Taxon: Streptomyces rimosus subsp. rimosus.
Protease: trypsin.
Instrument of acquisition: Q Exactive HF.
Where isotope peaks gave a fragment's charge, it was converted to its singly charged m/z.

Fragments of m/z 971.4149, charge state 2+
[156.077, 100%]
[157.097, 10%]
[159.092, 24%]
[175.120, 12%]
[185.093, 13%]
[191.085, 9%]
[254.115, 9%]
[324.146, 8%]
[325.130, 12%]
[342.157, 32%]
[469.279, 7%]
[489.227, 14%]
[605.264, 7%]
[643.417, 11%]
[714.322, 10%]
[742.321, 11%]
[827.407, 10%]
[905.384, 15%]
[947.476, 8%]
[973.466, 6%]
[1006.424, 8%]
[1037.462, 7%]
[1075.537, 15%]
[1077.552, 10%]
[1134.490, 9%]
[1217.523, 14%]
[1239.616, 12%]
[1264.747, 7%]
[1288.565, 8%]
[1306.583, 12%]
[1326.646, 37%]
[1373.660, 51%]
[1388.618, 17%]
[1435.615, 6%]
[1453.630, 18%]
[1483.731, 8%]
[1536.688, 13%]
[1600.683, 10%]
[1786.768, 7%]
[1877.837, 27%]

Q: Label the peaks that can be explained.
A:
mz,ion
156.077,y1
157.097,a2
159.092,imm(W)
185.093,b2
254.115,b3-18
324.146,y2-18
342.157,y2
489.227,y3
605.264,b6
714.322,a7
742.321,b7
905.384,b8
1006.424,b9
1037.462,y8
1134.490,b10
1217.523,b11-18
1288.565,b12-18
1306.583,b12
1388.618,y11-64
1435.615,b13-18
1453.630,b13
1536.688,b14-64
1600.683,b14
1786.768,b15

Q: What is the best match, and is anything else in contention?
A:
1) SPSFADHYTQTAM[Oxidation]FWH	99%

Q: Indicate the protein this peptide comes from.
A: Catalase (katE, A0ABY3ZCM1), residues 437 to 452.

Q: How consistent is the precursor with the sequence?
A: The calculated m/z is 971.4149, so the error is 0.0 ppm.

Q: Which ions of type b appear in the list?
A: b2, b6, b7, b8, b9, b10, b12, b13, b14 and b15.

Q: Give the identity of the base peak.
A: The ion at m/z 156.077 is y1, corresponding to the last residue (H), charge 1+.